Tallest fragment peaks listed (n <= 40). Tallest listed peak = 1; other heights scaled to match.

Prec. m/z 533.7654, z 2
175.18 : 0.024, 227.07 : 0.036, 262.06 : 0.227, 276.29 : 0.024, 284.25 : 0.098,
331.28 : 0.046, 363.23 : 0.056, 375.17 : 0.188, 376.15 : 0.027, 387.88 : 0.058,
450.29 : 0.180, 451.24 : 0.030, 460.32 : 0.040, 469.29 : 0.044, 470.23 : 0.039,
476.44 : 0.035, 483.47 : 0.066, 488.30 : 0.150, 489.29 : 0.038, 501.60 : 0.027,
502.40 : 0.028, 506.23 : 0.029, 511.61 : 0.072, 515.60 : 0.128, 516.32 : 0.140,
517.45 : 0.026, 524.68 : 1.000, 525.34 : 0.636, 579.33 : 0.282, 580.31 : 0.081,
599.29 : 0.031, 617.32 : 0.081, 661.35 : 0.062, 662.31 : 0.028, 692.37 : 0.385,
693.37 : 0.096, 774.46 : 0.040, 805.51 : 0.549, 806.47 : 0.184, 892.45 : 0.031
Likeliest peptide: TC(cam)LLESSTR
Estimated confidence: 99%
Could also be: none in contention
PTMs: carbamidomethylation on C2
Chemical formula: C42H75N13O17S
Calculated monoisotopic mass: 1065.5125 Da
Neutral mass: 1065.516 Da
Residues whose order the peaks leave open: none
Annotated peaks: 524.68 (precursor-H2O++), 805.51 (y7+), 692.37 (y6+), 579.33 (y5+), 262.06 (b2+), 375.17 (b3+), 806.47 (y7+ 13C), 450.29 (y4+), 488.30 (b4+), 693.37 (y6+ 13C), 617.32 (b5+), 580.31 (y5+ 13C), 483.47 (y8++), 363.23 (y3+), 460.32 (a4+), 489.29 (b4+ 13C), 599.29 (b5-H2O+), 892.45 (b8+), 451.24 (y4+ 13C), 376.15 (b3+ 13C), 175.18 (y1+), 276.29 (y2+)

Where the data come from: Synthetic tryptic peptides representing human proteins were made in pools of about 1,000 peptides and measured by LC-MS/MS. Runs differ by peptide pool and by fragmentation method (HCD, CID, ETD, EThCD), to build a spectral library for deep-learning spectrum prediction. Experimental condition: run type: standard; material: synthetic tryptic peptide pool. Spectra were acquired by CID fragmentation; the instrument was Orbitrap Fusion ETD. The fragment scans are low resolution (about ±0.5 m/z). The peptides are synthetic standards.